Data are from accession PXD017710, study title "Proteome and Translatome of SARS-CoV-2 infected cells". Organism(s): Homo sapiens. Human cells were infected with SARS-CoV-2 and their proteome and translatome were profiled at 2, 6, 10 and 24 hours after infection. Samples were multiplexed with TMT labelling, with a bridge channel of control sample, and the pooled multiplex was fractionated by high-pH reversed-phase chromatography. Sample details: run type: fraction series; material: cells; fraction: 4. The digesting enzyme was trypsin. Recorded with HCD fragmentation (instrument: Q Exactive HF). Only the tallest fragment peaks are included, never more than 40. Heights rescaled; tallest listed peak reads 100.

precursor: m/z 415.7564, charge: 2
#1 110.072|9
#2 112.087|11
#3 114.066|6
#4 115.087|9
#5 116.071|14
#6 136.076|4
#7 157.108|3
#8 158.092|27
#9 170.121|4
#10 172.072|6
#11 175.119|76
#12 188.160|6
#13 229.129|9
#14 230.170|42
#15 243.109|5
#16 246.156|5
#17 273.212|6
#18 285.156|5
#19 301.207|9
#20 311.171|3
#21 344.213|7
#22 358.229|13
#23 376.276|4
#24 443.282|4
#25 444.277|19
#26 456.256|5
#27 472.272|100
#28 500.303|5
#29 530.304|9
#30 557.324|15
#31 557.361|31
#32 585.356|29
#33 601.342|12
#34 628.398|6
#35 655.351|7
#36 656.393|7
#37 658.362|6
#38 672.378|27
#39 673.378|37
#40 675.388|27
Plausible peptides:
  (+229.16)-GGGALAR | likely
Ions assigned: 112.087 -> Imm-R-NH3, 157.108 -> y1-H2O, 158.092 -> y1-NH3, 175.119 -> y1, 229.129 -> y2-NH3, 230.170 -> intact tag, 246.156 -> y2, 344.213 -> b2, 444.277 -> a4, 472.272 -> b4, 557.361 -> a5, 585.356 -> b5, 628.398 -> a6, 656.393 -> b6